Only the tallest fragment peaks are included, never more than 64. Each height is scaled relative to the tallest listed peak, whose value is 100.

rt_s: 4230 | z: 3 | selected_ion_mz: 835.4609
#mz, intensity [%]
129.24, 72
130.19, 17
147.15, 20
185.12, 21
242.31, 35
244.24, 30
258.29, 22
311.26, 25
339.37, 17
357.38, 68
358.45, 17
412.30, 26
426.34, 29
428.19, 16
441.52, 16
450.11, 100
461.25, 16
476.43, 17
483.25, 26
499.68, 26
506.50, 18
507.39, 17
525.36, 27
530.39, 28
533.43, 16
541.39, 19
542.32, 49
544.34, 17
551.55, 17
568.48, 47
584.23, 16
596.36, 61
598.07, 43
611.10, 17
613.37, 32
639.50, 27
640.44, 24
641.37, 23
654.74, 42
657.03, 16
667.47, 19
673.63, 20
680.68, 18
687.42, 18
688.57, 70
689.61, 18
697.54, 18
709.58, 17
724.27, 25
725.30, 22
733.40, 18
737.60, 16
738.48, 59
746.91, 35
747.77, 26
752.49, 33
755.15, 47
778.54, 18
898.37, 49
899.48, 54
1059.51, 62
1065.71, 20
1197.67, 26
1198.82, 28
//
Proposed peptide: LKPC[Carbamidomethyl]PAGIIDQLSVIPNSNEPLK at M+1
Assignment confidence: 85%
Could also be: other, 15%
Modifications: carbamidomethylation on C4
Chemical formula: C111H187N29O34S
Calculated mass: 2502.3516 Da
Share of listed intensity explained: 37%
Bond coverage: 12 of 22
Taxon: Mus musculus
Residues the ladder does not order: L1-K2, P3-P5, I8-D10, Q11-L12, P16-N17, S18-E20, P21-L22
Ions assigned: 450.11 y8++; 129.24 y1-H2O; 688.57 b13-H2O++; 357.38 y3; 596.36 b5; 898.37 y8; 242.31 b2; 746.91 b14++; 1197.67 y11; 724.27 b7; 311.26 a3; 147.15 y1; 667.47 b6; 506.50 y9++; 687.42 y6; 697.54 b13++; 339.37 b3 or y3-H2O; 358.45 y3 13C; 533.43 b10++

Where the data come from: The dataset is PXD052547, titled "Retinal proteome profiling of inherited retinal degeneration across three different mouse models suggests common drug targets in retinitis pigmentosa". The biological source of the sample is Mus musculus. The sample: material: retina; genotype: RhoP23H/WT heterozygous; health: retinitis pigmentosa model (autosomal dominant). Digestion of the proteins employed trypsin. Data were collected with HCD fragmentation on Orbitrap Fusion Lumos. Fragment tolerance: 0.5 m/z.